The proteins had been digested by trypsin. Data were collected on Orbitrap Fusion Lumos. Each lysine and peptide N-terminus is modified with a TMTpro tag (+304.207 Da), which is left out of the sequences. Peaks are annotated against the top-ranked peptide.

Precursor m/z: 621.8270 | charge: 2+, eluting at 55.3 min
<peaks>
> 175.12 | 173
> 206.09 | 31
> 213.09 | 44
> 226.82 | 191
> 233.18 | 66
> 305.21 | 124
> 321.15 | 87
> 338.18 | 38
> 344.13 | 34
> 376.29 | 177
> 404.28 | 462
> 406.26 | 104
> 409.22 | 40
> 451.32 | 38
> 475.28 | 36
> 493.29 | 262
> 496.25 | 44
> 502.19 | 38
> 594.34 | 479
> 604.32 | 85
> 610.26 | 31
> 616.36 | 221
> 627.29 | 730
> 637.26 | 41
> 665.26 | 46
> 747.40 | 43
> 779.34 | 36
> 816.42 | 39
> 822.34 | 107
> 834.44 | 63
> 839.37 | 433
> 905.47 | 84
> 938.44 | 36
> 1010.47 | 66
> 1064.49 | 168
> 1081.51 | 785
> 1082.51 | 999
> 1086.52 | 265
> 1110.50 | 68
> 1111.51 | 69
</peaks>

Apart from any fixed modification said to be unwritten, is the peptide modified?
No, there is none to report.

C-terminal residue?
Arginine, written R.

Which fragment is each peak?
{"y1": 175.12, "int(PD)": 213.09, "tag ion": 305.21, "y2-17": 321.15, "y2": 338.18, "int(PDM)": 344.13, "a1": 376.29, "b1": 404.28, "y3": 409.22, "y4": 496.25, "int(PDMSA)": 502.19, "y5-17": 610.26, "b3": 616.36, "y5": 627.29, "int(PDMSAY)": 665.26, "b4": 747.40, "b5-18": 816.42, "y7-17": 822.34, "b5": 834.44, "y7": 839.37, "b6": 905.47}

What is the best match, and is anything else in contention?
  VPDMSAYR, probability 0.99

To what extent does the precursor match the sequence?
-0.4 ppm, based on a calculated m/z of 621.8272.

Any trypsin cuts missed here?
Zero missed sites.